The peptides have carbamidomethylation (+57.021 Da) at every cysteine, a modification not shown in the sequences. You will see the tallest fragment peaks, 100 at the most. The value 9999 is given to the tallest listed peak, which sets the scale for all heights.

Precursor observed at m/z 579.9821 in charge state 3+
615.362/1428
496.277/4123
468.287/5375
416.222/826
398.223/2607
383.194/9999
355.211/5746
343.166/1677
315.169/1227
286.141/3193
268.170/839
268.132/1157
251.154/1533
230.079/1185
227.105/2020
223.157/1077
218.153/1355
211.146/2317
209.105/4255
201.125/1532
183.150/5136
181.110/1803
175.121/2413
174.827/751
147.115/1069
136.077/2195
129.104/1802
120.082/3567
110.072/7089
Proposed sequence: PLGDLPSTGGDIFIHAK (confidence 0.99)
Calculated mass: 1736.9097 Da
Intensity explained: 87%
Cleavages seen: 9 of 16
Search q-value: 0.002
Cleavage: one end was not made by the enzyme
Ions assigned: y1 = 147.115; y2 = 218.153; y3 = 355.211; y4 = 468.287; y5 = 615.362; b2 = 211.146; b3 = 268.170; b4 = 383.194; b5 = 496.277; y1-18 = 129.104; y2-17 = 201.125; a2 = 183.150; int. HA-28 = 181.110; int. HA = 209.105; int. IH-28 = 223.157; int. GGD = 230.079; int. IH = 251.154; int. LGD = 286.141; int. PSTG = 343.166; int. FIH = 398.223; immonium H = 110.072; immonium F = 120.082

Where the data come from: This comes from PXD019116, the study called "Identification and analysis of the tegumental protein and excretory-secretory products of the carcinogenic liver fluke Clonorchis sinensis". Species listed for the study: Rattus norvegicus and Clonorchis sinensis. Proteome characterisation of adult Clonorchis sinensis liver flukes, a carcinogenic parasite, to find excretory-secretory products, tegument proteins and outer surface proteins. Three fractions were each analysed once: 6-h culture supernatant, sequentially extracted tegument, and surface-biotinylated proteins purified by streptavidin. Conditions of this sample: time: adult stage. The sample was digested using trypsin. Analysis was carried out on LTQ Orbitrap Elite.